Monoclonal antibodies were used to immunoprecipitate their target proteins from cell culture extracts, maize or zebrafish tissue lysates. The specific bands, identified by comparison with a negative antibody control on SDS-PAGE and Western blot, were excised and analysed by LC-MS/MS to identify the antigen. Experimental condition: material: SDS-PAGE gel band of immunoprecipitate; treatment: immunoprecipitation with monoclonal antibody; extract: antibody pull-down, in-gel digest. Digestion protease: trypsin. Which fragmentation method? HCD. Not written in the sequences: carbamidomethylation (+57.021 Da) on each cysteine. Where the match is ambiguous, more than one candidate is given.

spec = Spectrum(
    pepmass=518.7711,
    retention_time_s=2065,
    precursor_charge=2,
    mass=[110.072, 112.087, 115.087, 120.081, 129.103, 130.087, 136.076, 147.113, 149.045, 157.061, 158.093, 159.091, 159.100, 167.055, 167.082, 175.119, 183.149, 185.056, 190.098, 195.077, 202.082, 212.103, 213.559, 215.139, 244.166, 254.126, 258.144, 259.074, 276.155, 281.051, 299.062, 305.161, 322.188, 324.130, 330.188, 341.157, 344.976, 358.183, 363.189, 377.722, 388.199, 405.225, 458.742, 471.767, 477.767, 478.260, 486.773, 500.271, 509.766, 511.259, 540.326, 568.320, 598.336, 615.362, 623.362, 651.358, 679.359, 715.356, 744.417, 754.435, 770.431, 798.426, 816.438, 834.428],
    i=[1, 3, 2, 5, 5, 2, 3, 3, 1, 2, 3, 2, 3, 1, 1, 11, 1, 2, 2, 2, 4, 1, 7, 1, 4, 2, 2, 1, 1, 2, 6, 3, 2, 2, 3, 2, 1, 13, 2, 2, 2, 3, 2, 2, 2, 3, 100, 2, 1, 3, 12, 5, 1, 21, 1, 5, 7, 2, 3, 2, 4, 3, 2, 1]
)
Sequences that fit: {"SNRPIM[Oxidation]FR": "99%"}
Formula: C44H73N15O12S; Monoisotopic mass: 1035.5284 Da; Precursor mass error: -0.7 ppm; Intensity explained: 69%; Cleavages seen: 5 of 7; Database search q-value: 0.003; Protein: Ras GTPase-activating protein-binding protein 1 (G3BP1, Q13283); Location: 396-403; Organism: Homo sapiens; Observed mass: 1035.528 Da; Residues the ladder does not order: S1-N2, P4-I5
Ions assigned: 112.087 is imm(R-NH3), 120.081 is imm(F), 158.093 is y1-NH3, 175.119 is y1, 185.056 is b2-NH3, 202.082 is b2, 305.161 is y2-NH3, 322.188 is y2, 330.188 is a3, 341.157 is b3-NH3, 358.183 is b3, 405.225 is y3-CH4SO, 486.773 is parent-CH4SO^2, 509.766 is parent-H2O^2, 540.326 is a5, 568.320 is b5, 615.362 is y5-CH4SO, 651.358 is b6-CH4SO, 679.359 is y5, 715.356 is b6, 798.426 is b7-CH4SO